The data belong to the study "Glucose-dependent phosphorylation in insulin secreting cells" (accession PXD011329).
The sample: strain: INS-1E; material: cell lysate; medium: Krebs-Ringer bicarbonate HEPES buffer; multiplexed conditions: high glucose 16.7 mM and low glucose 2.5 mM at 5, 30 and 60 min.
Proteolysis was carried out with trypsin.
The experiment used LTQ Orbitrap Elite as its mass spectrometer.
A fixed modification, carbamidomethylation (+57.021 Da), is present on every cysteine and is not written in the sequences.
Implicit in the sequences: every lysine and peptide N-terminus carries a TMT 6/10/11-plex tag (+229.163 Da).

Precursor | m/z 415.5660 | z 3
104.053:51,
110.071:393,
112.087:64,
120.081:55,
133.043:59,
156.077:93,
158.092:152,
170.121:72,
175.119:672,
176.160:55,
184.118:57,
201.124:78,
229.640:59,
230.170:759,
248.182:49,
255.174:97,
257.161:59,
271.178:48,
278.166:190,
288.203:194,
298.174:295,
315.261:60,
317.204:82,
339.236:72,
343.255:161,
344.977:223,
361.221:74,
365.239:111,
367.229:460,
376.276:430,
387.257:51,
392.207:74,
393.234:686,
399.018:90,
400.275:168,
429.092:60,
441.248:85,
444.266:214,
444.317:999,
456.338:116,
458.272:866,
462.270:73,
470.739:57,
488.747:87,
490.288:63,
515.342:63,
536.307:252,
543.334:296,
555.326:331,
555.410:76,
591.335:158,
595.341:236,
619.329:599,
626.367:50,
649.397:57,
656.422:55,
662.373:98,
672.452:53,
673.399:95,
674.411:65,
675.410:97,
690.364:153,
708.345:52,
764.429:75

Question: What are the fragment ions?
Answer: {"175.119": "y1 +R", "361.221": "y3 +SV", "458.272": "y4 +P", "229.640": "y4(2+)", "555.326": "y5 +P", "278.166": "y5(2+)", "626.367": "y6 +A", "393.234": "b1 +Y", "490.288": "b2 +P", "619.329": "b3 +E", "690.364": "b4 +A", "158.092": "y1-NH3", "257.161": "y2-NH3", "441.248": "y4-NH3", "365.239": "a1", "591.335": "a3", "662.373": "a4", "112.087": "imm R-NH3", "230.170": "whole tag"}

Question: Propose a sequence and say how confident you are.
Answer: YPEAPPSVR (secure)

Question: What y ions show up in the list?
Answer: y1, y3, y4, y5 and y6.

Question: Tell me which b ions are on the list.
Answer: b1, b2, b3 and b4.